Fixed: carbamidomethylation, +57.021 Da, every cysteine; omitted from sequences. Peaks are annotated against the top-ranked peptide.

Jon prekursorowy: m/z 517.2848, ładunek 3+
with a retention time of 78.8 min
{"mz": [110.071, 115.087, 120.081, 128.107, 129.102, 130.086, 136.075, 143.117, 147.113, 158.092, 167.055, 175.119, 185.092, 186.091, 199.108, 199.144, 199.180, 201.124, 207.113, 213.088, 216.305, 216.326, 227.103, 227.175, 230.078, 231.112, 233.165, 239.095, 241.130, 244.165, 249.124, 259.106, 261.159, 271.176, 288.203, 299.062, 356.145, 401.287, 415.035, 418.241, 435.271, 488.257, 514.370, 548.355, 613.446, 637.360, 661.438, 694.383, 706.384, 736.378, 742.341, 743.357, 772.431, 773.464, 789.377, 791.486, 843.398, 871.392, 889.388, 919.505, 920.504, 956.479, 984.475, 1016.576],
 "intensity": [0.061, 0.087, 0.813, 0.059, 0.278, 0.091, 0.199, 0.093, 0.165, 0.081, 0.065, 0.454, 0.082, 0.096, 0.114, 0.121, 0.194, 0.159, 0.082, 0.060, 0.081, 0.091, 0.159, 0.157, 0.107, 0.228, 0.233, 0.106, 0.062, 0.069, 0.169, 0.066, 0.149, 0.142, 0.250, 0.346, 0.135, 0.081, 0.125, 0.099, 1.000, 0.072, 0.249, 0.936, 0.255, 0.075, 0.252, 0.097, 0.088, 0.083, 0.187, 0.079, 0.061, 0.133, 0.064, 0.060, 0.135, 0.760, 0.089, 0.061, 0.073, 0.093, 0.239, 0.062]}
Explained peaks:
- y1 +R, 175.119
- y2 +L, 288.203
- y3 +F, 435.271
- y4 +I, 548.355
- y5 +I, 661.438
- y8 +PEE, 1016.576
- y10^2 +TR, 637.360
- y1-NH3, 158.092
- y2-NH3, 271.176
- y3-NH3, 418.241
- b2-H2O, 259.106
- b7-H2O, 871.392
- b8-H2O, 984.475
- a2, 249.124
- internal PE-CO, 199.108
- internal II-CO, 199.180
- internal PE, 227.103
- internal II, 227.175
- internal IF-CO, 233.165
- internal IF, 261.159
- internal PEE, 356.145
- Imm-F, 120.081
Best candidate: EFTRPEEIIFLR - 99%
Modified residues: none
Molecular formula: C72H112N18O20
Theoretical neutral mass: 1548.8300 Da
Mass error: +1.6 ppm
Backbone bonds with an ion: 7 of 11
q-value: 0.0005
Species: Homo sapiens
Order not shown by the fragments: E1-F2, T3-R4, P5-E7

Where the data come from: Sampled organism(s): Homo sapiens. The sample: material: wound fluid; clinical group: fingertip amputation wound; treatment: silicone finger cap. Protease used: trypsin. Measurements were performed with Q Exactive HF as the instrument.